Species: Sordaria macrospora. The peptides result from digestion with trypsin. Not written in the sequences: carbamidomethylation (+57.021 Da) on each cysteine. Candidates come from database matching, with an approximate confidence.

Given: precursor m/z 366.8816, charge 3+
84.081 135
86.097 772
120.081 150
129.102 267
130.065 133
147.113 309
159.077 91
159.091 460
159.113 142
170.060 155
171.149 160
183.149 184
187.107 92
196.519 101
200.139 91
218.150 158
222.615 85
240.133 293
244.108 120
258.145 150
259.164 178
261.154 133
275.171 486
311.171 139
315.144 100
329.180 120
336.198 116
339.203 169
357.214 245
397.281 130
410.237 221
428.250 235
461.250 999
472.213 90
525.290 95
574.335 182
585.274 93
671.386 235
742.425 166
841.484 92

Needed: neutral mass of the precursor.
Multiplying (m/z − 1.00728) by 3 gives a neutral mass of 1097.623 Da.

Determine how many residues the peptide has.
The peptide has 11 residues.

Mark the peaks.
84.08: immonium K-NH3, 86.10: immonium L/I, 129.10: y1-H2O, 147.11: y1, 159.08: b2, 159.09: immonium W, 159.11: SV-CO internal, 187.11: SV internal, 200.14: y2-H2O, 218.15: y2, 222.62: y4-NH3++, 240.13: b3-H2O, 244.11: WG internal, 258.15: b3, 275.17: y3, 315.14: WGA internal, 336.20: y6++, 339.20: b4-H2O, 357.21: b4, 410.24: b5-H2O, 428.25: b5, 461.25: y4, 574.34: y5, 671.39: y6, 742.43: y7

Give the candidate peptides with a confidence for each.
ASVVAPIWGAK
Certainty: 99%
Also possible: nothing close

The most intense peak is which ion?
That peak, m/z 461.250, is y4: the last 4 residues (WGAK), charge 1+.

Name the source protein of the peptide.
K Homology domain-containing protein (SMACR_06322, A0A8S9A2Y0), residues 80 to 90.

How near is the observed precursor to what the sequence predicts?
Compared with the calculated m/z (366.8817), the error amounts to -0.3 ppm.

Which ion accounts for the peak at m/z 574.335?
m/z 574.335 corresponds to y5, i.e. the last 5 residues (IWGAK), charge 1+.